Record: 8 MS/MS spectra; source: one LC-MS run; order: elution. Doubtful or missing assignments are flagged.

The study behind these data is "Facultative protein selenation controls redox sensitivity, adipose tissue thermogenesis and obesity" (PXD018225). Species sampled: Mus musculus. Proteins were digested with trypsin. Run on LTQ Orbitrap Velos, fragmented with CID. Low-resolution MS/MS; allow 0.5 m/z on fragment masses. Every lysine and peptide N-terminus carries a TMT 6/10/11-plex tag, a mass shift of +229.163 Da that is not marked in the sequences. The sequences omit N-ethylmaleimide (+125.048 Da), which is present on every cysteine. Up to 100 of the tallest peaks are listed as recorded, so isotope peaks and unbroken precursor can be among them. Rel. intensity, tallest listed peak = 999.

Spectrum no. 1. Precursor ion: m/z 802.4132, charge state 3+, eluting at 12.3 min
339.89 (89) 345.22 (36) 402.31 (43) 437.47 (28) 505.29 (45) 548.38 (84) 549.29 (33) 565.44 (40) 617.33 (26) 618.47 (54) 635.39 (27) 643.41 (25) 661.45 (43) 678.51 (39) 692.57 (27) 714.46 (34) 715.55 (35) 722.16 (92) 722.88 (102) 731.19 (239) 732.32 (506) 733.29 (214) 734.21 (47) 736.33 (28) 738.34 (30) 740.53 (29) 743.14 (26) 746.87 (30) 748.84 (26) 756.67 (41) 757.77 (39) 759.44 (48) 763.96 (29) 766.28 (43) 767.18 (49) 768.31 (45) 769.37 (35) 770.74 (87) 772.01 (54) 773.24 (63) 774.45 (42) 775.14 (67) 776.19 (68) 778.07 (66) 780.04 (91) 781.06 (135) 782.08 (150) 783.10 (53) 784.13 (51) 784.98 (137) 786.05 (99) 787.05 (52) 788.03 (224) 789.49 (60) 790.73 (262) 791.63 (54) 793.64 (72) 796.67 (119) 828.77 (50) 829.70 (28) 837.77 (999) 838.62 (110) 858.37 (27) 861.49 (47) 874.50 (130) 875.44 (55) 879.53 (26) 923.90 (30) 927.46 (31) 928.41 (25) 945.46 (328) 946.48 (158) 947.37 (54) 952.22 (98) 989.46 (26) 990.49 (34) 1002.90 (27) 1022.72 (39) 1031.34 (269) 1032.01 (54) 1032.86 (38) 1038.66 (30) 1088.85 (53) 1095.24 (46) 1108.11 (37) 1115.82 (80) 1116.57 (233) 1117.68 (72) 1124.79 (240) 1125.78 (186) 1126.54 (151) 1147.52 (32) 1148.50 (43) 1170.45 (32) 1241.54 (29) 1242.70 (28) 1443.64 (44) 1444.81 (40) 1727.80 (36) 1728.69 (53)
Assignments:
  565.44 y(4)
  678.51 y(5) +L
  339.89 y(5)²⁺
  618.47 y(11)²⁺
  731.19 y(14)²⁺ +PGA
  837.77 y(17)²⁺ +AAA
  952.22 y(20)²⁺ +GGD
  1031.34 y(22)²⁺ +GT
  345.22 b(1) +D
  402.31 b(2) +G
  617.33 b(5) +TGG
  732.32 b(6) +D
  874.50 b(8) +AA
  945.46 b(9) +A
  1170.45 b(12) +PGA
  1241.54 b(13) +A
  1727.80 b(18)
  1115.82 b(22)²⁺
  548.38 y(4)-NH3
  661.45 y(5)-NH3
  789.49 y(6)-H2O
  861.49 y(7)-NH3
  722.16 y(14)-H2O²⁺
  927.46 b(9)-H2O
  796.67 prec-H2O³⁺
  549.29 y(4)-NH3 M+1
  733.29 b(6) M+1
  875.44 b(8) M+1
  946.48 b(9) M+1
  1242.70 b(13) M+1
ID: DGTGGDAAAPGAAGTQAELPHRR
ID confidence: near certain
Competing matches: none
PTMs: only the fixed ones
Share of listed intensity explained: 47%
Bonds covered: 12 of 22
Neutral mass: 2404.218 Da

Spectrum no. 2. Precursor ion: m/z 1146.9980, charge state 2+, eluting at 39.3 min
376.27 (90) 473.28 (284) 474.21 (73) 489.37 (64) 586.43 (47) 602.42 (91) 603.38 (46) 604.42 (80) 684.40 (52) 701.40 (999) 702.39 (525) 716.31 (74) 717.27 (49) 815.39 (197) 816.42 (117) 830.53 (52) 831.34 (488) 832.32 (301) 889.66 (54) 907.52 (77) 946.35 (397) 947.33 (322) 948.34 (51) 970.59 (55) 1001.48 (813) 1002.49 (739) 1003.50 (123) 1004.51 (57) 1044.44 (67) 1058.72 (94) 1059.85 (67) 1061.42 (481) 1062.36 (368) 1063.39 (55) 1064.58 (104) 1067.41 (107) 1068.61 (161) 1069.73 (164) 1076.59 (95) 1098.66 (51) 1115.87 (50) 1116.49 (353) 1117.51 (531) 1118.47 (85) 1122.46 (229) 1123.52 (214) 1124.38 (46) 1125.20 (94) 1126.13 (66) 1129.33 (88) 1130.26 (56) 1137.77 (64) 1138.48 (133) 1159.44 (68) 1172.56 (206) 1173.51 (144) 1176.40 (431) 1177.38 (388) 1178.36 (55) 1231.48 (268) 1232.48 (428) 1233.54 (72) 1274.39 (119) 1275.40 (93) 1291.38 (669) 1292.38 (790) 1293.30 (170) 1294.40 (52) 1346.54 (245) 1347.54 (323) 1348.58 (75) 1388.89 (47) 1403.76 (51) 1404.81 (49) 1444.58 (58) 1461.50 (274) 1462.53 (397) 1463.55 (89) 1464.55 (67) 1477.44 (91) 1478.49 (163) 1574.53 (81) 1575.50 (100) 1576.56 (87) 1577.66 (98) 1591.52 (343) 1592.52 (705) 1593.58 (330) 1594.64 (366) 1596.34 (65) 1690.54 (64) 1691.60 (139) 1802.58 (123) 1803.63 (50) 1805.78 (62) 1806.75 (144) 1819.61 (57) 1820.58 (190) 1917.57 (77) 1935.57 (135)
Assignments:
  376.27 y(1) +K
  604.42 y(2) +C
  701.40 y(3) +P
  815.39 y(4) +N
  1001.48 y(5) +W
  1116.49 y(6) +D
  1231.48 y(7) +D
  1346.54 y(8) +D
  1461.50 y(9) +D
  1576.56 y(10) +D
  1690.54 y(11) +N
  1819.61 y(12) +E
  473.28 b(2) +QD
  602.42 b(3) +E
  716.31 b(4) +N
  831.34 b(5) +D
  946.35 b(6) +D
  1061.42 b(7) +D
  1176.40 b(8) +D
  1291.38 b(9) +D
  1477.44 b(10) +W
  1591.52 b(11) +N
  586.43 y(2)-H2O
  684.40 y(3)-NH3
  1444.58 y(9)-NH3
  1802.58 y(12)-NH3
  1044.44 b(7)-NH3
  1159.44 b(8)-NH3
  1274.39 b(9)-NH3
  1574.53 b(11)-NH3
  474.21 b(2) M+1
  603.38 b(3) M+1
  702.39 y(3) M+1
  816.42 y(4) M+1
  832.32 b(5) M+1
  1062.36 b(7) M+1
  1177.38 b(8) M+1
  1275.40 b(9)-NH3 M+1
  1577.66 y(10) M+1
  1803.63 y(12)-NH3 M+1
ID: QDENDDDDDWNPCK via the M+1 peak
ID confidence: toss-up
Competing matches: QDEN(deam)DDDDDWNPCK - toss-up
Neutral mass: 2291.981 Da (M+1 peak)

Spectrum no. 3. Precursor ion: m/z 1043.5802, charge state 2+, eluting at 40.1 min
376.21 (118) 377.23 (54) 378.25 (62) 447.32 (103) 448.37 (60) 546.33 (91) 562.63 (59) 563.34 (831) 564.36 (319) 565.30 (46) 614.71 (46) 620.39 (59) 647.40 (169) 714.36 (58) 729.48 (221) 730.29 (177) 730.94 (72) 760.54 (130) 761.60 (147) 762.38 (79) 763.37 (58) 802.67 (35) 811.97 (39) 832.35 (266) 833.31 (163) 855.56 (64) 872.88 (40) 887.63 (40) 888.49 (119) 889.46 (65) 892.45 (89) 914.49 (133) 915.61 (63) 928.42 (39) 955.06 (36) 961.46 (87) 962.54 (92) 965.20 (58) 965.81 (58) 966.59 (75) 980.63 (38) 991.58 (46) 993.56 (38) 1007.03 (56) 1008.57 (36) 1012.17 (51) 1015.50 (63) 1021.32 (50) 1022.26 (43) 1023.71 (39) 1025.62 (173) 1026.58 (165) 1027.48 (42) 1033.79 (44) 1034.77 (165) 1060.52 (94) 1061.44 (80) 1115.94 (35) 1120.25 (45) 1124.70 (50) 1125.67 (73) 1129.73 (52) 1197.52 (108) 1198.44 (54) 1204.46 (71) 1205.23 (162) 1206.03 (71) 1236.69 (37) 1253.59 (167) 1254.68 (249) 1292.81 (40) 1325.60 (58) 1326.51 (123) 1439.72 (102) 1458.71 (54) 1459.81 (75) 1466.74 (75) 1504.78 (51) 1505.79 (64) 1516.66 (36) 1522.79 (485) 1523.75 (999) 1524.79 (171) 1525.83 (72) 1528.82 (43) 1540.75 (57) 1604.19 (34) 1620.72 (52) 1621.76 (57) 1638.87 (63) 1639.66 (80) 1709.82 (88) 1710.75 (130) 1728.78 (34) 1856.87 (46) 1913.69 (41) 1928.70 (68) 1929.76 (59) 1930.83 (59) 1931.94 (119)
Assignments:
  376.21 y(1) +K
  447.32 y(2) +A
  546.33 y(3) +V
  647.40 y(4) +T
  760.54 y(5) +L
  1026.58 y(7) +HQ(deam)
  1125.67 y(8) +V
  1254.68 y(9) +E
  1466.74 y(11) +PD
  1523.75 y(12) +G
  1638.87 y(13) +D
  1709.82 y(14) +A
  855.56 y(14)²⁺
  377.23 b(1) +F
  620.39 b(4) +ADG
  832.35 b(6) +PD
  961.46 b(7) +E
  1060.52 b(8) +V
  1197.52 b(9) +H
  1326.51 b(10) +Q(deam)
  1439.72 b(11) +L
  1540.75 b(12) +T
  1639.66 b(13) +V
  1710.75 b(14) +A
  1008.57 y(7)-H2O
  1236.69 y(9)-H2O
  1505.79 y(12)-H2O
  1620.72 y(13)-H2O
  1522.79 b(12)-H2O
  563.34 b(3) or y(8)²⁺
  1034.77 prec-H2O²⁺
  833.31 b(6) M+1
  1027.48 y(7) M+1
  1061.44 b(8) M+1
  1198.44 b(9) M+1
  1524.79 y(12) M+1
ID: FADGPDEVHQ(deam)LTVAK
ID confidence: likely
Competing matches: FADGPDEVHQLTVAK via the M+1 peak - long shot
Neutral mass: 2085.146 Da

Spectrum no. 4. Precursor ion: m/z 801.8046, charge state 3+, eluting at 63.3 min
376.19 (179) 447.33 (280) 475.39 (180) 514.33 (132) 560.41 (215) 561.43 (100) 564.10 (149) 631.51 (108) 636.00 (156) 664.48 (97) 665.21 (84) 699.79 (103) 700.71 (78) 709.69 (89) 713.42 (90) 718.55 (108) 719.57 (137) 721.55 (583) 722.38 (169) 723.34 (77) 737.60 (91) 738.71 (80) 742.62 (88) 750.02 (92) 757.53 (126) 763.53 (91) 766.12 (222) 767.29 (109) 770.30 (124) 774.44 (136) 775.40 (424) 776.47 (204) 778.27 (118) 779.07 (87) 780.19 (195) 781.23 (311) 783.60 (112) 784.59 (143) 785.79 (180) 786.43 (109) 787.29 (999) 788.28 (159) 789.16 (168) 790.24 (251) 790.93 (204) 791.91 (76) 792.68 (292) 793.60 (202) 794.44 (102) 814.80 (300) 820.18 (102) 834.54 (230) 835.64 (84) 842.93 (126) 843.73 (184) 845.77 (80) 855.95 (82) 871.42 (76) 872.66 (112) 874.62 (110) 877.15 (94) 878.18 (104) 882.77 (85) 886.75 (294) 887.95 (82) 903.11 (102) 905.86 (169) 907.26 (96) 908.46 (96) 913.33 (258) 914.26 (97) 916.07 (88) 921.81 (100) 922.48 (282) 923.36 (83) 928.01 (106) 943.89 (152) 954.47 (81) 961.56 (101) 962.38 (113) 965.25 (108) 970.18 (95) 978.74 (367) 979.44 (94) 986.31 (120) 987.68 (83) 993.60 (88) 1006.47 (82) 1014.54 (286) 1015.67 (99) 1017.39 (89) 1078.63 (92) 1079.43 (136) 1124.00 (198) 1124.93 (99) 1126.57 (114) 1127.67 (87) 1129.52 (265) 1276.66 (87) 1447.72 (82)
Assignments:
  376.19 y(1) +K
  447.33 y(2) +A
  560.41 y(3) +I
  631.51 y(4) +A
  718.55 y(5) +S
  775.40 y(6) +G
  961.56 y(7) +W
  1276.66 y(11)
  908.46 y(15)²⁺
  514.33 b(4)²⁺
  1126.57 b(5) +V
  564.10 b(5)²⁺
  636.00 b(7)²⁺ +GS
  664.48 b(8)²⁺ +G
  721.55 b(9)²⁺ +N
  814.80 b(10)²⁺ +W
  842.93 b(11)²⁺ +G
  978.74 b(14)²⁺ +SAI
  757.53 y(6)-H2O
  561.43 y(3) M+1
  776.47 y(6) M+1
  1127.67 b(5) M+1
ID: KVCIVGSGNWGSAIAK via the M+1 peak
ID confidence: near certain
Competing matches: none
PTMs: only the fixed ones
Share of listed intensity explained: 27%
Bonds covered: 12 of 15
Neutral mass: 2402.392 Da (M+1 peak)

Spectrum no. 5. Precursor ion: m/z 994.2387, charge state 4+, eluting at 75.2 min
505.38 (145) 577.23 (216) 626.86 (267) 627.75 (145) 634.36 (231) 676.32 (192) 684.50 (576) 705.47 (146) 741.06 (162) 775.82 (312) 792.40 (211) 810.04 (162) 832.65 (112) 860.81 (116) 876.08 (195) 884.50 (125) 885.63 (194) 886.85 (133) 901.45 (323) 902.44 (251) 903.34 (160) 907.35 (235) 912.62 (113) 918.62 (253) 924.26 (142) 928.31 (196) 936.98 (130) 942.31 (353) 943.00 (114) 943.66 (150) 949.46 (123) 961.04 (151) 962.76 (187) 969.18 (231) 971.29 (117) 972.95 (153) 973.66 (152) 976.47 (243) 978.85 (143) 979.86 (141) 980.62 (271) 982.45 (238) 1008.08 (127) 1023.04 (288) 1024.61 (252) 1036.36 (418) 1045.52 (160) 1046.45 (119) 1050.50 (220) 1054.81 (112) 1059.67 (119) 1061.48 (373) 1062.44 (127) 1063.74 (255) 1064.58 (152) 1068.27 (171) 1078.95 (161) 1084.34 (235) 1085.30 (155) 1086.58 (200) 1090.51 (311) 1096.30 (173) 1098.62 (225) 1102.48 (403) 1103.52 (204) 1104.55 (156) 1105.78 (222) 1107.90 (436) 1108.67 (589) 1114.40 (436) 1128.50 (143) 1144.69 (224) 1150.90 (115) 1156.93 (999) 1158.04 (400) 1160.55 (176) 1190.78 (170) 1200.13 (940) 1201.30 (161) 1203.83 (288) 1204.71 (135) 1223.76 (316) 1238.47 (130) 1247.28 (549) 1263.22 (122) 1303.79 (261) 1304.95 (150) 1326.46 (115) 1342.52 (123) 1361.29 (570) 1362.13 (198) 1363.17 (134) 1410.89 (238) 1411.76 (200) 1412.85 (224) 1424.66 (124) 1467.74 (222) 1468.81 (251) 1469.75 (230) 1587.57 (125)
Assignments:
  505.38 y(2) +EK
  634.36 y(3) +E
  705.47 y(4) +A
  792.40 y(5) +S
  907.35 y(6) +D
  1036.36 y(7) +E
  980.62 y(15)²⁺
  1102.48 y(17)²⁺ +DE
  1203.83 y(19)²⁺ +SD
  1247.28 y(20)²⁺ +S
  1361.29 y(22)²⁺ +DL
  1410.89 y(23)²⁺ +V
  1467.74 y(24)²⁺ +N
  626.86 b(9)²⁺
  684.50 b(10)²⁺ +D
  741.06 b(11)²⁺ +L
  885.63 b(14)²⁺ +SSD
  943.00 b(15)²⁺ +D
  1190.78 b(19)²⁺
  1412.85 b(23)²⁺
  942.31 b(23)³⁺
  1061.48 b(26)³⁺ +LED
  1090.51 b(27)³⁺ +S
  1156.93 b(29)³⁺ +AE
  1200.13 b(30)³⁺ +E
  884.50 b(6)-H2O
  1303.79 y(21)²⁺ or b(21)-H2O²⁺
ID: SLEETLHNVDLSSDDELPRDEEALEDSAEEK via the M+1 peak
ID confidence: near certain
Competing matches: none
PTMs: only the fixed ones
Share of listed intensity explained: 39%
Bonds covered: 18 of 30
Neutral mass: 3972.926 Da (M+1 peak)

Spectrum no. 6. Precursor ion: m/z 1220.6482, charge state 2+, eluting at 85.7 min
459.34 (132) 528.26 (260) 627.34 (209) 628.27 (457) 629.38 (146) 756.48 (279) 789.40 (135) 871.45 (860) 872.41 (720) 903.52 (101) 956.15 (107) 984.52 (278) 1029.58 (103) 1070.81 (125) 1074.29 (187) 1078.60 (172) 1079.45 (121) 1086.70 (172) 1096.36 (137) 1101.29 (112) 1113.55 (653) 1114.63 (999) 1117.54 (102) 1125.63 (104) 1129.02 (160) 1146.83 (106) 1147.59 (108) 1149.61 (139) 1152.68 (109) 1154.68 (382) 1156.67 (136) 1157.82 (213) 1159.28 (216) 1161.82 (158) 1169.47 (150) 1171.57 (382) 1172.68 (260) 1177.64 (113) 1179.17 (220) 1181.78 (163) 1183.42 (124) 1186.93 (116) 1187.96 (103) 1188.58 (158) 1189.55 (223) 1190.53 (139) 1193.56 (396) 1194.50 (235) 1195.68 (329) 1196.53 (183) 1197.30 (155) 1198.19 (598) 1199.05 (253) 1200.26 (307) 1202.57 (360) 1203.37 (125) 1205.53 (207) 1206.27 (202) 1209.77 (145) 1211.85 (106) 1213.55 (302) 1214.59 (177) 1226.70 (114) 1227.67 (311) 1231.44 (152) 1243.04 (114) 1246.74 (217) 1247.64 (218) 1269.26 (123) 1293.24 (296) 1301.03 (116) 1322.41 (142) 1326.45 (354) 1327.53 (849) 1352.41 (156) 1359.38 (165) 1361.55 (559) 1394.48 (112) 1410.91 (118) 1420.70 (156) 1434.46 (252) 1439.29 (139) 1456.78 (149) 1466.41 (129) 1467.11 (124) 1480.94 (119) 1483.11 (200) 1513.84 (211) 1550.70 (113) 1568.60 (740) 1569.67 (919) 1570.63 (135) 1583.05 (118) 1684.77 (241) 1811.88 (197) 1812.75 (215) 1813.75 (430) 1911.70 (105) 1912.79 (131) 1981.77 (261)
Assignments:
  1029.58 y(9)
  1213.55 y(11) +PS
  1326.45 y(12) +L
  1568.60 y(14) +LE
  528.26 b(3) +QGL
  627.34 b(4) +V
  756.48 b(5) +E
  871.45 b(6) +D
  984.52 b(7) +L
  1113.55 b(8) +E
  1226.70 b(9) +L
  1214.59 y(11) M+1
ID: QGLVEDLELPSTSQAWSPPR via the M+1 peak
ID confidence: very likely
Competing matches: none
PTMs: only the fixed ones
Share of listed intensity explained: 18%
Bonds covered: 8 of 19
Neutral mass: 2439.282 Da (M+1 peak)

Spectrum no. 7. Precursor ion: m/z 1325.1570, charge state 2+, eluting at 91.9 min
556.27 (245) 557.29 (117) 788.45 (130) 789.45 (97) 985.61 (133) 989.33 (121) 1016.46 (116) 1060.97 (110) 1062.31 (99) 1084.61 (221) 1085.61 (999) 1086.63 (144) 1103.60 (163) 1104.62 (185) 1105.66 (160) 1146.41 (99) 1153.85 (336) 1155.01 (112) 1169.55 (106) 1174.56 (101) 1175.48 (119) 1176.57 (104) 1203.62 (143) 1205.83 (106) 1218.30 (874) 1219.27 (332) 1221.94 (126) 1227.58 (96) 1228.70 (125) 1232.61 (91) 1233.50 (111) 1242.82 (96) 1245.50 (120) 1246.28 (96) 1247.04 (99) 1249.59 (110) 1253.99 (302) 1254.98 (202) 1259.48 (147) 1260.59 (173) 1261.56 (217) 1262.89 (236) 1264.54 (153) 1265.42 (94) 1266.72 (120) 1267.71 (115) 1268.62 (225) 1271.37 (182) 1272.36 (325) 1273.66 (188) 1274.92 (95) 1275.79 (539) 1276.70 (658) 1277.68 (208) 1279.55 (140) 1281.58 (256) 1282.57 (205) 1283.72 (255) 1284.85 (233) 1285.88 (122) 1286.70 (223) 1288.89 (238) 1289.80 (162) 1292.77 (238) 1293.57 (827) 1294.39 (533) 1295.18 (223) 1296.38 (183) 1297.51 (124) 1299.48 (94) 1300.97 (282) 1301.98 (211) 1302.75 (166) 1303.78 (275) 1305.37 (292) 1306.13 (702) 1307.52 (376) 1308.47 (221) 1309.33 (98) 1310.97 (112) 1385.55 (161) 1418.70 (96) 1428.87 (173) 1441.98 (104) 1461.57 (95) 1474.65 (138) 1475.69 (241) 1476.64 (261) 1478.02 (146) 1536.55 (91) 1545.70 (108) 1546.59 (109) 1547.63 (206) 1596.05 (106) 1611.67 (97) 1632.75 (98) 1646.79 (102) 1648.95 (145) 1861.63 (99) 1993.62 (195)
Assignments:
  788.45 y(5)
  1016.46 y(6) +C
  1103.60 y(7) +S
  1259.48 y(9) +GV
  1474.65 y(12) +GGT
  1104.62 y(18)²⁺
  556.27 b(3) +NPD
  1174.56 b(8)
  1545.70 b(13)
  1632.75 b(14) +S
  1085.61 y(7)-H2O
  1203.62 a(9)
  557.29 b(3) M+1
  1086.63 y(7)-H2O M+1
  1546.59 b(13) M+1
ID: NPDGYCGLGGTGVSCPMAIK via the M+1 peak
ID confidence: very likely
Competing matches: none
PTMs: only the fixed ones
Share of listed intensity explained: 15%
Bonds covered: 7 of 19
Neutral mass: 2648.299 Da (M+1 peak)

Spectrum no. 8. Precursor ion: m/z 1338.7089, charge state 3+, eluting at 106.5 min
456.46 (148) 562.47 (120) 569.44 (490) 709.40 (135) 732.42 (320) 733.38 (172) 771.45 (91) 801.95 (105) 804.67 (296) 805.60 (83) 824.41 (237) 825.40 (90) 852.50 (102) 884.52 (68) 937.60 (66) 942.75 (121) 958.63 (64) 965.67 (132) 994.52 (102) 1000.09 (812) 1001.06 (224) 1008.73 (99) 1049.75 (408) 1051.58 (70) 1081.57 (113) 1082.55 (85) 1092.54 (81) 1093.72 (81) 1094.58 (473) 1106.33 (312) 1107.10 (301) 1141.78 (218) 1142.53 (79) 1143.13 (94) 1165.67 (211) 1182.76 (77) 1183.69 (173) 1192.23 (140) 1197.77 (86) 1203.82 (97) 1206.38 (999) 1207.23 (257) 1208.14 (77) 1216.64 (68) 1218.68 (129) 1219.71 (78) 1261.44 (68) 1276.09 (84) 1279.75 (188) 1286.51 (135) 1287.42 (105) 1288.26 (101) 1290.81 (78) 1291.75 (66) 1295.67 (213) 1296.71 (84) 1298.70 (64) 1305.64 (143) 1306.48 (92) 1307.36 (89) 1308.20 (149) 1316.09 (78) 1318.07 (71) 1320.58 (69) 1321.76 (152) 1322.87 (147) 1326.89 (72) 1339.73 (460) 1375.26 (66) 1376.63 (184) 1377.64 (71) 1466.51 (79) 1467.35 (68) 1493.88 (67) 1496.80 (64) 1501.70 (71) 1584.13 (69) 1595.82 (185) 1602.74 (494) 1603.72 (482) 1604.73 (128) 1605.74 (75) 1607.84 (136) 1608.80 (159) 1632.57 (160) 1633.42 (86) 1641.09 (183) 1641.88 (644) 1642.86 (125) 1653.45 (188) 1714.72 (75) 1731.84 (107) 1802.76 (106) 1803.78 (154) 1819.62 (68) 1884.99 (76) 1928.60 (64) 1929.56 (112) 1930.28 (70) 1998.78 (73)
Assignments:
  562.47 y(2) +WK
  732.42 y(4) +GI
  994.52 y(6) +FD
  1081.57 y(7) +S
  1218.68 y(8) +H
  1376.63 y(10) +GT
  1602.74 y(12) +PE
  801.95 y(12)²⁺
  1731.84 y(13) +E
  1802.76 y(14) +A
  958.63 y(15)²⁺ +I
  1203.82 y(19)²⁺
  1261.44 y(20)²⁺ +D
  1318.07 y(21)²⁺ +I
  1595.82 y(24)²⁺ +VVK
  709.40 b(4)
  824.41 b(5) +D
  1607.84 b(10)
  942.75 b(12)²⁺ +FE
  1000.09 b(13)²⁺ +D
  1049.75 b(14)²⁺ +V
  1106.33 b(15)²⁺ +I
  1141.78 b(16)²⁺ +A
  1206.38 b(17)²⁺ +E
  1584.13 b(24)²⁺
  1641.09 b(25)²⁺ +D
  1094.58 b(25)³⁺
  1819.62 b(28)²⁺ +GIW
  1714.72 y(13)-NH3
  804.67 b(10)²⁺ or b(17)³⁺
  733.38 y(4) M+1
  825.40 b(5) M+1
  1082.55 y(7) M+1
  1219.71 y(8) M+1
  1377.64 y(10) M+1
  1603.72 y(12) M+1
  1608.80 b(10) M+1
ID: HLNDDVVKIDFEDVIAEPEGTHSFDGIWK via the M+1 peak
ID confidence: near certain
Competing matches: none
PTMs: only the fixed ones
Share of listed intensity explained: 49%
Bonds covered: 19 of 28
Neutral mass: 4013.105 Da (M+1 peak)